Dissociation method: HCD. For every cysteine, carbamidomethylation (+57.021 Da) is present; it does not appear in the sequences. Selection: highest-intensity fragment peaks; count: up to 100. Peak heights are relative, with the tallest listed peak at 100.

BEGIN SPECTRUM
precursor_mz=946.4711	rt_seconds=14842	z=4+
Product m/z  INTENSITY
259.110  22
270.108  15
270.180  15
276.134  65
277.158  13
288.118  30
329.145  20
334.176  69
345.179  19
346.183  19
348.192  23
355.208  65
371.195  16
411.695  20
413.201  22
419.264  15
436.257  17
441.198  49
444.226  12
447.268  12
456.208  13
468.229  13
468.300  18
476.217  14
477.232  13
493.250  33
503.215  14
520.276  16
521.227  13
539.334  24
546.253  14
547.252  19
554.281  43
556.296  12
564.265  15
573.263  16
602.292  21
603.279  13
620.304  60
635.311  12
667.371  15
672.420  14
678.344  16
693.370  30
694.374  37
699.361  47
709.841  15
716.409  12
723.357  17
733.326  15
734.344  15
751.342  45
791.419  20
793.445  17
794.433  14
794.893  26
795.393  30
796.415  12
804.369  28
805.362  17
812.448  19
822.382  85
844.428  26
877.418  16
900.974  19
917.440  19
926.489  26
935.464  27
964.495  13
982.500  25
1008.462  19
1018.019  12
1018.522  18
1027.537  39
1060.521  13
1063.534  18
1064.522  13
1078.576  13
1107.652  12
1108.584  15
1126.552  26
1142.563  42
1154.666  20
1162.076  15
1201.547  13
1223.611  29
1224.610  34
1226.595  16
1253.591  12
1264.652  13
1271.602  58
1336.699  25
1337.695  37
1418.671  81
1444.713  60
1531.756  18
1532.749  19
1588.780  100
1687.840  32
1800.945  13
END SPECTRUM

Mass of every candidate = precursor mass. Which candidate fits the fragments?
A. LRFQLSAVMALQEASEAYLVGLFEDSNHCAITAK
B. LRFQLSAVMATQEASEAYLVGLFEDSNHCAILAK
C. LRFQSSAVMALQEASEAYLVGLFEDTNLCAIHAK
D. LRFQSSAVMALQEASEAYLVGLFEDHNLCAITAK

C, LRFQSSAVMALQEASEAYLVGLFEDTNLCAIHAK.

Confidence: very likely
What each peak is: internal EAS-H2O = 270.108, internal LVG = 270.180, internal EAS = 288.118, internal QEA = 329.145, internal SSAV = 345.179, internal AYL = 348.192, y3 = 355.208, internal LQE = 371.195, internal MALQ = 444.226, internal EAYL = 477.232, y5 = 539.334, y6 = 699.361, y12++ = 709.841, y14++ = 794.893, y14++ iso1 = 795.393, y7 = 812.448, y15++ = 844.428, y16++ = 900.974, y8 = 926.489, y17++ = 982.500, y18++ = 1018.019, y18++ iso1 = 1018.522, y9 = 1027.537, y10 = 1142.563, y11-H2O = 1253.591, y11 = 1271.602, y12 = 1418.671, b13-NH3 = 1444.713, y13 = 1531.756, y28++ = 1532.749, y14 = 1588.780, y15 = 1687.840, y16 = 1800.945